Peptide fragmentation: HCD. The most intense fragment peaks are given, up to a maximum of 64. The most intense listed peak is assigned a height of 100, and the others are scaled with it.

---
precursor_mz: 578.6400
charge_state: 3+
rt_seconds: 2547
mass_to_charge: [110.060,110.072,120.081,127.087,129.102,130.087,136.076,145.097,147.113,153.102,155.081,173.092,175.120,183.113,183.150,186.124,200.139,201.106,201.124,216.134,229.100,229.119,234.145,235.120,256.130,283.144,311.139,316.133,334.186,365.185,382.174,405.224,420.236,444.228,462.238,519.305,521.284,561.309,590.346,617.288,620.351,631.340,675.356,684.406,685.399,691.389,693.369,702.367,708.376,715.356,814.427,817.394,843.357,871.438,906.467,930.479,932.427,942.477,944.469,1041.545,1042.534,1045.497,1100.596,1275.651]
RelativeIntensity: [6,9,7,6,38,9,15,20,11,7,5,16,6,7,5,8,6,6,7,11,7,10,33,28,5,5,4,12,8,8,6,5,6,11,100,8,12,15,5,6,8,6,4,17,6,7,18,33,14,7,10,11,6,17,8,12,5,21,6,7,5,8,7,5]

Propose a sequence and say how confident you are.
ATTGKPHVAYFVPMSK - high

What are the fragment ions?
mz,ion
110.072,immonium H
120.081,immonium F
129.102,y(1)-H2O
130.087,y(1)-NH3
136.076,immonium Y
145.097,a(2)
147.113,y(1)
155.081,b(2)-H2O
173.092,b(2)
186.124,int GK
201.106,int PM-CO
216.134,y(2)-H2O
229.100,int PM
234.145,y(2)
235.120,int PH
256.130,b(3)-H2O
283.144,int YF-CO
311.139,int YF
316.133,int PMS
334.186,int PHV
365.185,y(3)
382.174,int AYF
405.224,int PHVA
420.236,int GKPH
444.228,y(4)-H2O
462.238,y(4)
561.309,y(5)
675.356,b(7)-H2O
693.369,b(7)
708.376,y(6)
715.356,int PHVAYF
871.438,y(7)
942.477,y(8)
1041.545,y(9)
1275.651,y(11)

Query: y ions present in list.
y1, y2, y3, y4, y5, y6, y7, y8, y9 and y11.